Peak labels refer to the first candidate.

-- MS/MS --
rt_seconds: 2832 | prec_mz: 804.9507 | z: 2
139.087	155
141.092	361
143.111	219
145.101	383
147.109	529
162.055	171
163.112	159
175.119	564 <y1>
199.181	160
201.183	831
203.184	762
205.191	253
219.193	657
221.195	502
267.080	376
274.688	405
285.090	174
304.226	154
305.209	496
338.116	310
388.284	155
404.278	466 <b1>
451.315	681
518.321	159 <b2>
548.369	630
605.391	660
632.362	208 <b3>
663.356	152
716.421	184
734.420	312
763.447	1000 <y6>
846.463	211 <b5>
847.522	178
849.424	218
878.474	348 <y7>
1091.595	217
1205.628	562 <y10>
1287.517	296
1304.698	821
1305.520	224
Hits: {"(itraq8)-VNNVDFTNIIR": "firm"}
Mods: an iTRAQ 8-plex tag on the N-terminus
Precursor error: -4.3 ppm
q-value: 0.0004

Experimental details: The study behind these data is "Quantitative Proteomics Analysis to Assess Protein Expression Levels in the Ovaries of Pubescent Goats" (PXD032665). The sample originates from Capra hircus. Sample conditions: strain: Anhui white goat; material: ovary; itraq mix: prepubertal and pubertal ovaries. The protein sample was treated with trypsin for digestion. Analysis was carried out on Q Exactive HF.